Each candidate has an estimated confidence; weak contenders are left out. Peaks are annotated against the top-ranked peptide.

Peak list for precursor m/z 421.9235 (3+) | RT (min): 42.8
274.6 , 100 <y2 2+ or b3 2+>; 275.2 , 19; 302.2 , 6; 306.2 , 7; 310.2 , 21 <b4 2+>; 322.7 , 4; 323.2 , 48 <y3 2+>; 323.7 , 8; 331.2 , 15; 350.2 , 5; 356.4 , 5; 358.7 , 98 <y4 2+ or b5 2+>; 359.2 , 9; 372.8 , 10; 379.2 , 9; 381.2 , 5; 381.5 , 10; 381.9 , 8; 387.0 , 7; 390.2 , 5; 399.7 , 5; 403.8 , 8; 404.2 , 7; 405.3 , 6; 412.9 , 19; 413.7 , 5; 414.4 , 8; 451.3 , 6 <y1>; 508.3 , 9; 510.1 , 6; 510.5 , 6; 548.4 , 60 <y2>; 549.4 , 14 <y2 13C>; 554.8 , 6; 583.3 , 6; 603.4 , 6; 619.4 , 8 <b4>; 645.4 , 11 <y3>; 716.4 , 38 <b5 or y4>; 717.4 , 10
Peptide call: [+304.2071]-DGAAPPK[+304.2071] 0.95
Theoretical neutral mass: 1262.7480 Da
Error: +0.5 ppm
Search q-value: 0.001
Protein match: exo-alpha-sialidase (KY5_6912c, A0A291QJD6)
Residues: 509-515
Stretches of unproven order: D1-A4

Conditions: The sample was prepared from Streptomyces formicae. Sample details: material: whole-cell biomass; medium: SFM agar; time: 5 days growth. enzyme=trypsin. Fragment spectra were generated by CID and measured on Orbitrap Eclipse. Low-resolution MS/MS; allow 0.5 m/z on fragment masses.